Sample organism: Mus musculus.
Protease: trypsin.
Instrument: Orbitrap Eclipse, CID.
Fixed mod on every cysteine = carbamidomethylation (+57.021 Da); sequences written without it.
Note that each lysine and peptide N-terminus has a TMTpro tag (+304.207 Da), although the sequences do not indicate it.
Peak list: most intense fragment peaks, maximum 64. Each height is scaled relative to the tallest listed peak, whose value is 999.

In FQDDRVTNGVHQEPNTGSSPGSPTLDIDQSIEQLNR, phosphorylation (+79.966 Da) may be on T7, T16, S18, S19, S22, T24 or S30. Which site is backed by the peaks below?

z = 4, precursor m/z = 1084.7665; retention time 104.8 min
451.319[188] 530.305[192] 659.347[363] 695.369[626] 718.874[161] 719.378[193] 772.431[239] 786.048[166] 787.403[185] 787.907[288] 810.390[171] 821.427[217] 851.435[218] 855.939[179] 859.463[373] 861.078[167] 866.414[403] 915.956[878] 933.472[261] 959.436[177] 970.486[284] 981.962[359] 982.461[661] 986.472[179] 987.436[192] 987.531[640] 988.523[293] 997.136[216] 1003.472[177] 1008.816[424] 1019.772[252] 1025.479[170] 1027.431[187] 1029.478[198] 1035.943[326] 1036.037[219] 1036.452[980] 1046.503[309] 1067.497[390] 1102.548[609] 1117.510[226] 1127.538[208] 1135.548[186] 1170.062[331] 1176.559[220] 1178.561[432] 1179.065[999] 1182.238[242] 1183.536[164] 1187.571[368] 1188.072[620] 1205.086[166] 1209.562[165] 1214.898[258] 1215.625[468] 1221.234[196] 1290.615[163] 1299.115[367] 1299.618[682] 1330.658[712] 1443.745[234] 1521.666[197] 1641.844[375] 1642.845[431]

Site = S22; peptide = FQDDRVTNGVHQEPNTGSSPGS[+79.9663]PTLDIDQSIEQLNR. Placement on S22 fits y14^2 at 821.427 and y14 at 1641.844; placement on T24 does not. The ions y17^2 at 981.962 and b19^2 at 1187.571 fit S22 and not S19. A fit to y17^2 at 981.962, y18^2 at 1025.479 and b19^2 at 1187.571 is obtained with S22 and not with S18.

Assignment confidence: 0.85
Not ruled out: FQDDRVTNGVHQEPNTGSS[+79.9663]PGSPTLDIDQSIEQLNR - 0.10
Explained peaks (first sequence): 530.31 y4 | 659.35 y5 | 695.37 b3 | 718.87 b10^2 | 719.38 b10^2 iso1 | 772.43 y6 | 787.40 b11^2 | 787.91 b11^2 iso1 | 810.39 b4 | 821.43 y14^2 | 851.44 b12^2 | 855.94 y15-98^2 | 859.46 y7 | 915.96 b13^2 | 970.49 y8-17 | 981.96 y17^2 | 982.46 y17^2 iso1 | 1025.48 y18^2 | 1102.55 y9 | 1135.55 b18-17^2 | 1178.56 b19-18^2 | 1179.07 b19-17^2 | 1187.57 b19^2 | 1188.07 b19^2 iso1 | 1215.63 y10 | 1299.12 b22-98^2 | 1299.62 b22-98^2 iso1 | 1330.66 y11 | 1443.75 y12 | 1641.84 y14 | 1642.85 y14 iso1